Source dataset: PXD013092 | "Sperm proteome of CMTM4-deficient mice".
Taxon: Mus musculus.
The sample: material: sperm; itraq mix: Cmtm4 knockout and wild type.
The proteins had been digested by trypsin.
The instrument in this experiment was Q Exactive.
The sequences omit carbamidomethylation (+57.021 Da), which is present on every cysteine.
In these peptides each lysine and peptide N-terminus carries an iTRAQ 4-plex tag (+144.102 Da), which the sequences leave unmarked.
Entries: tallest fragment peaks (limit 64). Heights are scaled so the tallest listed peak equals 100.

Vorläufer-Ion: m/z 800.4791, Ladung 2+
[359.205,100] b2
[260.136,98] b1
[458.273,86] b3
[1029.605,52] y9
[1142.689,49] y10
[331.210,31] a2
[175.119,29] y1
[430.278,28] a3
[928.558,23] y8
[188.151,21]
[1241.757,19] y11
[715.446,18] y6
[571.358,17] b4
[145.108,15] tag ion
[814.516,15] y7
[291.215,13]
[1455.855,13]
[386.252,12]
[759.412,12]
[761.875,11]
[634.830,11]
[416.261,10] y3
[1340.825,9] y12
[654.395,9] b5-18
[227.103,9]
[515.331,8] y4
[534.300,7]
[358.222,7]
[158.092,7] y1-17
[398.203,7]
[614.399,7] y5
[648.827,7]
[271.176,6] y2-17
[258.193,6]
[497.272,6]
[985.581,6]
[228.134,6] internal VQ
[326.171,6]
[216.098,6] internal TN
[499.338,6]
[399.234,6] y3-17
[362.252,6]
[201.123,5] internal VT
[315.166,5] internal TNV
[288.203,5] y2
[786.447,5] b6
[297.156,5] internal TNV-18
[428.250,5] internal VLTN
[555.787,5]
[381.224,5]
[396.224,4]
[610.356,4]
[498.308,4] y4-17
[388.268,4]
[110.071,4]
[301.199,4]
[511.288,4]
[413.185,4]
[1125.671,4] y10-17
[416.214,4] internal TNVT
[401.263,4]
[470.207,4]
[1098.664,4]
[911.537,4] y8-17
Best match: DVVLTNVTVVQLR (99%)
Modifications: only the fixed ones; Chemical formula: C68[13C]3H126N19[15N]O21; Error: -2.6 ppm; Source protein: Glyceraldehyde-3-phosphate dehydrogenase, testis-specific (Gapdhs, Q64467); Protein positions: 5-17; Measured neutral mass: 1598.944 Da